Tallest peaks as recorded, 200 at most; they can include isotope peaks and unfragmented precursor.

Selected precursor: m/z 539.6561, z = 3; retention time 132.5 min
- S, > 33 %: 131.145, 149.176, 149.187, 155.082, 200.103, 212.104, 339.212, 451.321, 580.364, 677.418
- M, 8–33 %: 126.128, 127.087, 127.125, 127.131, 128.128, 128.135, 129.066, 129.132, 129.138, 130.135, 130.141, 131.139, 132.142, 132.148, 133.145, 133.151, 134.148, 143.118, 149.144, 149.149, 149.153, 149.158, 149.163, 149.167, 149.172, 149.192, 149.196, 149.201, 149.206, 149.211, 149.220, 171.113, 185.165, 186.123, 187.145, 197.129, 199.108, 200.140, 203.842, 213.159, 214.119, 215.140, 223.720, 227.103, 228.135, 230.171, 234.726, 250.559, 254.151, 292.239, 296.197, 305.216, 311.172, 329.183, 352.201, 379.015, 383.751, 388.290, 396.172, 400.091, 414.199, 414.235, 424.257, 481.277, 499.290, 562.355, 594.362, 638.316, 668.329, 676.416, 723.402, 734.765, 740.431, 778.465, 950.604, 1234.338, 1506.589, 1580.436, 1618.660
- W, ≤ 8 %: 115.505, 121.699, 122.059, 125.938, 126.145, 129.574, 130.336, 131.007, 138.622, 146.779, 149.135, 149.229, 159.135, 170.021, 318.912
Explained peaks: 451.321 y_1 +K[TMTpro] | 580.364 y_2 +E | 677.418 y_3 +P | 339.212 y_3++ | 778.465 y_4 +T | 200.103 b_3 +GAA | 740.431 b_8 | 562.355 y_2-H2O | 594.362 y_8-NH3++ | 723.402 b_8-NH3 | 311.172 int NLT-H2O | 329.183 int NLT | 305.216 cleaved tag | 126.128 tag reporter | 127.125 tag reporter | 127.131 tag reporter | 128.128 tag reporter | 128.135 tag reporter | 129.132 tag reporter | 129.138 tag reporter | 130.135 tag reporter | 130.141 tag reporter | 131.139 tag reporter | 131.145 tag reporter | 132.142 tag reporter | 132.148 tag reporter | 133.145 tag reporter | 133.151 tag reporter | 134.148 tag reporter
Proposed peptide: GAAVNLTLVTPEK[TMTpro]
Probability: 0.99
Chemical formula: C66[13C]7H126N16[15N]2O22
Mass error: -0.3 ppm
Backbone bonds with an ion: 6 of 12

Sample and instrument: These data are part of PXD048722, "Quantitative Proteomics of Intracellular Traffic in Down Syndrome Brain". This sample is of Mus musculus origin. The study asks whether chronic fluoxetine treatment in young adulthood changes the synaptic proteome of the cerebral cortex in the Ts65Dn Down syndrome mouse model compared with euploid littermates. Male trisomic and euploid mice received fluoxetine or water from 28 to 88 days of age (4 per group), and synaptic fractions were compared by multiplexed quantitative proteomics. Experimental condition: strain: Ts65Dn x B6C3F1 offspring; material: cerebral cortex synaptic fraction; extract: Triton-insoluble synaptic fraction. Digestion: trypsin. Note that the instrument was Orbitrap Fusion.